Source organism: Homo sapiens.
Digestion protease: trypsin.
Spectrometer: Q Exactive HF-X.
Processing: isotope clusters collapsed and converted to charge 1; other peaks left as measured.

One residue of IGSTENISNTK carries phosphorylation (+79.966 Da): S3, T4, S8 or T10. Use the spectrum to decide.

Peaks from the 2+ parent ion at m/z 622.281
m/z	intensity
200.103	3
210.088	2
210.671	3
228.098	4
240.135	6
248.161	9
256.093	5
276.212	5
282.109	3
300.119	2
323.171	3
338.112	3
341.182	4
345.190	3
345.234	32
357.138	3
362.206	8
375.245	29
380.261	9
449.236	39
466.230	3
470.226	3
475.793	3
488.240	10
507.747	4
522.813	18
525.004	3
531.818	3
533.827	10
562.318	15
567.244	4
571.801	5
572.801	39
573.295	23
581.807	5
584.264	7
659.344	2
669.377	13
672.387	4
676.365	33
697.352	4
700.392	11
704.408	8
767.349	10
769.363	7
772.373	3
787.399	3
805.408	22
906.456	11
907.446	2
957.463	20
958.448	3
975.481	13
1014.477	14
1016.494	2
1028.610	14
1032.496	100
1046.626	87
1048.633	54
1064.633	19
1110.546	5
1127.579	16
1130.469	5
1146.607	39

Localization to S3 is in line with b(3) at 338.112 and y(8) at 906.456; localization to T4 is not. S3 accounts for y(4) at 449.236, y(6) at 676.365 and y(7) at 805.408, which S8 cannot do. y(4) at 449.236, y(6) at 676.365 and y(7) at 805.408 can be explained by S3 but not by T10. Answer: S3 (IGS(+79.97)TENISNTK).

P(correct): 99%
Peaks accounted for:
y(2)	248.161
y(3)	362.206
y(4)	449.236
y(5)	562.318
y(6)	676.365
y(7)	805.408
y(8)	906.456
y(10)	1130.469
b(3)	338.112
y(6)-17	659.344
y(7)-18	787.399
y(9)-98	975.481
y(9)-98^2+	488.240
y(10)-98	1032.496
b(3)-98	240.135
b(4)-98	341.182
b(5)-98	470.226
b(6)-98	584.264
b(7)-98	697.352
p-98^2+	573.295